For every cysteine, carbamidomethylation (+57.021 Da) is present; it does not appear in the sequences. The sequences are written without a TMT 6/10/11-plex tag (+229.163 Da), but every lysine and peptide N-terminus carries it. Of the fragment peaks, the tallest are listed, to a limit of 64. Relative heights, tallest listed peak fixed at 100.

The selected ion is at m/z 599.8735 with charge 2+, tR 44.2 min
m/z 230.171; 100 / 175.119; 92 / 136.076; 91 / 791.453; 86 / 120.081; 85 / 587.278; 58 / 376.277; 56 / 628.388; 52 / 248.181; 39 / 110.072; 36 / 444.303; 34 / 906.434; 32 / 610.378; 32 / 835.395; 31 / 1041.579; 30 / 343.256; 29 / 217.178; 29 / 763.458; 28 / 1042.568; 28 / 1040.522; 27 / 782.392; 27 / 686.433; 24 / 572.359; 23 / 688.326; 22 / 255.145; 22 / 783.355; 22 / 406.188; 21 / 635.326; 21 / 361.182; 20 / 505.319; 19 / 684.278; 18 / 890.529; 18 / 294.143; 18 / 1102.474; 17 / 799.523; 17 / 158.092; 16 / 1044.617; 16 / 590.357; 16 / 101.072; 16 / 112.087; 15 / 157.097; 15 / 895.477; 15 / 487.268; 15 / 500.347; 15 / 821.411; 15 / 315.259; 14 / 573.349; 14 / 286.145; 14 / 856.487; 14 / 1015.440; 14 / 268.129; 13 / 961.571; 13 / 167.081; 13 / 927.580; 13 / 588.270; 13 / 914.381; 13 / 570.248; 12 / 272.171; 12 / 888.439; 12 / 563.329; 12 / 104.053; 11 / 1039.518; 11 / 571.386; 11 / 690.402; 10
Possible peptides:
1. LETLLQPR, probability 0.99
PTMs: only the fixed ones
Calculated monoisotopic mass: 1197.7284 Da
Precursor error: +3.4 ppm
Order taken from the database: E2-T3
Assignments:
  175.12 y1
  272.17 y2
  856.49 y7
  343.26 b1
  573.35 b3
  686.43 b4
  799.52 b5
  927.58 b6
  158.09 y1-17
  255.15 y2-17
  315.26 a1
  444.30 a2
  101.07 imm(Q)
  112.09 imm(R-17)
  230.17 intact tag
Further peaks fit a co-eluting peptide: ITPSYVAFTPEGER/3 at m/z 599.32, with y5 587.28, b4 628.39, y6 688.33, b5 791.45, y7 835.40, b6 890.53, y8 906.43

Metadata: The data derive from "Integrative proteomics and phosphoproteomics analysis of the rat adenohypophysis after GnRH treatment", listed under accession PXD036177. Species of origin: Rattus norvegicus. Peptides were generated by digestion with trypsin. Instrument: Q Exactive HF (fragmentation by HCD).